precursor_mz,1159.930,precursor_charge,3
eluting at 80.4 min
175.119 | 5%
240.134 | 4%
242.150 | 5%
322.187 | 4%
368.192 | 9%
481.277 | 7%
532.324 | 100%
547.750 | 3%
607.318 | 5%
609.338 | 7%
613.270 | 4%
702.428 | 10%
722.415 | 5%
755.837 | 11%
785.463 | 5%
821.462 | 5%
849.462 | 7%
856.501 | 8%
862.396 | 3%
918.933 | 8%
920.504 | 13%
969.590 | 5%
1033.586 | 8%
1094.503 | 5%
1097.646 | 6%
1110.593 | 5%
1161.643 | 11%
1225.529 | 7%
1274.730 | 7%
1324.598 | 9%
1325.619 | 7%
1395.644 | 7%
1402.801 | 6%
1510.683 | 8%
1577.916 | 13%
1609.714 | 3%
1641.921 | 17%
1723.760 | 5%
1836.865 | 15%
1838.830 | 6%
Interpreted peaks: 175.12 -> y1, 322.19 -> y2, 532.32 -> y4, 702.43 -> y6, 849.46 -> y7, 920.50 -> y8, 1033.59 -> y9, 1161.64 -> y10, 1274.73 -> y11, 1402.80 -> y12, 1641.92 -> y15, 821.46 -> y15^2, 242.15 -> b2, 607.32 -> b5, 1094.50 -> b9, 547.75 -> b9^2, 1225.53 -> b10, 613.27 -> b10^2, 1324.60 -> b11, 1395.64 -> b12, 755.84 -> b13^2, 1723.76 -> b15, 862.40 -> b15^2, 1836.87 -> b16, 918.93 -> b16^2, 785.46 -> y7-CH4SO, 856.50 -> y8-CH4SO, 969.59 -> y9-CH4SO, 1097.65 -> y10-CH4SO, 1577.92 -> y15-CH4SO, 240.13 -> int PAA, 368.19 -> int PAAQ, 481.28 -> int PAAQL, 609.34 -> int PAAQLQ
Peptide candidates: {"LQVEHPC(+57.02)TEMVADVNLPAAQLQIAM(+15.99)GIPLFR": "99%"}
Mods: carbamidomethylation on C7 and oxidation on M25; Chemical formula: C153H249N41O45S3; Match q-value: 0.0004; Source protein: Acetyl-CoA carboxylase 1 (Acaca, Q5SWU9); Species: Mus musculus; Observed mass: 3476.768 Da; Stretches of unproven order: L1-Q2, V3-H5, P6-E9, V14-N15, P17-A19, G26-I27, P28-L29

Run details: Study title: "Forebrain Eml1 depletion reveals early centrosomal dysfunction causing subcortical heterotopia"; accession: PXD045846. The sample analysed here came from Mus musculus. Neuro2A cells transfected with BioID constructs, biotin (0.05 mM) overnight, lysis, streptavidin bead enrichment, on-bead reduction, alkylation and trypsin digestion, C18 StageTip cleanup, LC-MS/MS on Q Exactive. The digestion used trypsin. Measured on Q Exactive (HCD).